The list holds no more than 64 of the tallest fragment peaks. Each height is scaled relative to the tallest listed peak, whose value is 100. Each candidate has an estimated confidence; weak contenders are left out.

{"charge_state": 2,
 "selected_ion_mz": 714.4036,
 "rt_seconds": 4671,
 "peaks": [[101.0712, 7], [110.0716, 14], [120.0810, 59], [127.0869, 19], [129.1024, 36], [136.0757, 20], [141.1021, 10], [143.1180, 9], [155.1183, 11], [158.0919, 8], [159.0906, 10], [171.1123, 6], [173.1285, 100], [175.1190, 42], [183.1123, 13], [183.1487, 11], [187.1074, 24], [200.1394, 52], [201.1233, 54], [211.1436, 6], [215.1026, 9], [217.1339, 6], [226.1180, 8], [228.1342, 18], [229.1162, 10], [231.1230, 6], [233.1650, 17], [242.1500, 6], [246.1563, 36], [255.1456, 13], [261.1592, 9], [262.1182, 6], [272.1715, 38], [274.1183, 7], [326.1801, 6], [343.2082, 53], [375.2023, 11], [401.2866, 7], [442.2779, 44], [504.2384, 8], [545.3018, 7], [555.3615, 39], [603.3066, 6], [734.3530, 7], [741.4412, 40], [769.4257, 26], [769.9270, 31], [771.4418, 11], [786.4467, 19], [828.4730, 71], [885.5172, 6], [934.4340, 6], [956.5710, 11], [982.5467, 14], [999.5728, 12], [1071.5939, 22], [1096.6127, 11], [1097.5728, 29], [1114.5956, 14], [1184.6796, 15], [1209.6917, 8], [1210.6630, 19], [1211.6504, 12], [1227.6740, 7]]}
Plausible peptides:
* SILDK[Carbamyl]SWIVAPR, high
Modified residues: carbamylation on K5
Chemical formula: C65H106N18O18
Precursor error: -0.4 ppm
Share of listed intensity explained: 52%
Neutral mass: 1426.793 Da
Residues the ladder does not order: S1-I2
Explained peaks:
- 175.1190: y1
- 272.1715: y2
- 343.2082: y3
- 442.2779: y4
- 555.3615: y5
- 741.4412: y6
- 828.4730: y7
- 999.5728: y8
- 1114.5956: y9
- 1227.6740: y10
- 201.1233: b2
- 158.0919: y1-NH3
- 255.1456: y2-NH3
- 326.1801: y3-NH3
- 982.5467: y8-NH3
- 1097.5728: y9-NH3
- 1210.6630: y10-NH3
- 183.1123: b2-H2O
- 173.1285: a2
- 143.1180: int(VA-CO)
- 171.1123: int(VA)
- 229.1162: int(LD)
- 274.1183: int(SW)
- 159.0906: immonium W

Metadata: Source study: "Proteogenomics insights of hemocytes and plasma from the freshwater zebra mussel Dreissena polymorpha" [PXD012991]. Sample species: Dreissena polymorpha. Proteins were digested with trypsin. What were the spectra measured on? Q Exactive.